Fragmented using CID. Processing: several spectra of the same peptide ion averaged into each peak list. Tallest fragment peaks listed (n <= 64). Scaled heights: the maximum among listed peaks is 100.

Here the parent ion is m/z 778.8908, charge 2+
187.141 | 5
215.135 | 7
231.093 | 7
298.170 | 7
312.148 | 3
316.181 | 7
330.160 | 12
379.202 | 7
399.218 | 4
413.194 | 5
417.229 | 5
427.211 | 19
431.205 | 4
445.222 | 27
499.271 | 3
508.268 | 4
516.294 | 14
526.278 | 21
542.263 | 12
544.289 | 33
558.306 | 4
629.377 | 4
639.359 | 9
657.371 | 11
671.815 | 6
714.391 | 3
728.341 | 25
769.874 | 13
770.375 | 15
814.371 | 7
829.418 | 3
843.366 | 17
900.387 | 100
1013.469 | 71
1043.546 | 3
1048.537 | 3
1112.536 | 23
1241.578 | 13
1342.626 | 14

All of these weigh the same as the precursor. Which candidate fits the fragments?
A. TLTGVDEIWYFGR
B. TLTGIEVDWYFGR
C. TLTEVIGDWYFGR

TLTEVIGDWYFGR (C). Matches among the b and y ions: 9 for A, 11 for B and 17 for C.

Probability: 99%
Peak assignments:
900.387  y7
1013.469  y8
544.289  b5
445.222  b4
728.341  y5
1112.536  y9
526.278  b5-H2O
427.211  b4-H2O
843.366  y6
770.375  p-H2O^2 isotope
1342.626  y11
516.294  a5
769.874  p-H2O^2
1241.578  y10
330.160  internal TEV
542.263  y4
657.371  b6
639.359  b6-H2O
316.181  b3
215.135  b2
231.093  internal TE
379.202  y3
298.170  b3-H2O
671.815  y11^2
417.229  a4
187.141  a2
399.218  internal EVIG
629.377  a6
714.391  b7
829.418  b8
312.148  internal TEV-H2O